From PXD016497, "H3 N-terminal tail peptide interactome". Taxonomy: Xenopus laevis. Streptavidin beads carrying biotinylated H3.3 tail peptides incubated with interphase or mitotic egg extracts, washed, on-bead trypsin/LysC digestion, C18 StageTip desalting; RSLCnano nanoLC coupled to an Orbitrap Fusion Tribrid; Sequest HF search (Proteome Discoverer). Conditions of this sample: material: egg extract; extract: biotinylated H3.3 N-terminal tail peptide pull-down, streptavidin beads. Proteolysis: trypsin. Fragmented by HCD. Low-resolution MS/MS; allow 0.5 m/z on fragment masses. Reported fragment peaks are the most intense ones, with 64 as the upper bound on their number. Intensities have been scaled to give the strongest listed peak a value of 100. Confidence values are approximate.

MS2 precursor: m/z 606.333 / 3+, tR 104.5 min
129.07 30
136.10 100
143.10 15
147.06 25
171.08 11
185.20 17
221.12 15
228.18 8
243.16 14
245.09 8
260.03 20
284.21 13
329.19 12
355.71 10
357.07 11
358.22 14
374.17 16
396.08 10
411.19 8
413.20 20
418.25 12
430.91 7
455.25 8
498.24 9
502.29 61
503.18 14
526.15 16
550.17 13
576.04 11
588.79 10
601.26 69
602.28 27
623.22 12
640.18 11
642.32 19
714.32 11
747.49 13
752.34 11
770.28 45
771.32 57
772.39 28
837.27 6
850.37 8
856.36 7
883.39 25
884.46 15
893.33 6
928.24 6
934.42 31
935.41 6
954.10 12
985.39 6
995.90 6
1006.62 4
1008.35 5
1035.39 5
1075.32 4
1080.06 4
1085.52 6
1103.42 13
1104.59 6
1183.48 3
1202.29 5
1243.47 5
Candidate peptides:
  PLFPADELYGIVGANLK (0.99)
Mods: none | Elemental formula: C86H133N19O24 | Monoisotopic mass: 1815.9771 Da | Explained intensity: 68% | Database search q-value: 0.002
Ions assigned:
  136.10 immonium Y
  601.26 y6
  502.29 y5
  771.32 y8
  770.28 b7
  934.42 y9
  129.07 y1-H2O
  772.39 y8 M+1
  602.28 y6 M+1
  147.06 y1
  883.39 b8
  260.03 y2
  526.15 b5
  374.17 y3
  884.46 b8 M+1
  503.18 y5 M+1
  358.22 b3 or y7²⁺
  1103.42 b10
  623.22 b6-H2O
  357.07 y3-NH3
  752.34 b7-H2O
  714.32 y7
  588.79 y11²⁺
  498.24 a5
  455.25 b4
  228.18 b4²⁺
  935.41 y9 M+1
  1085.52 b10-H2O
  1104.59 b10 M+1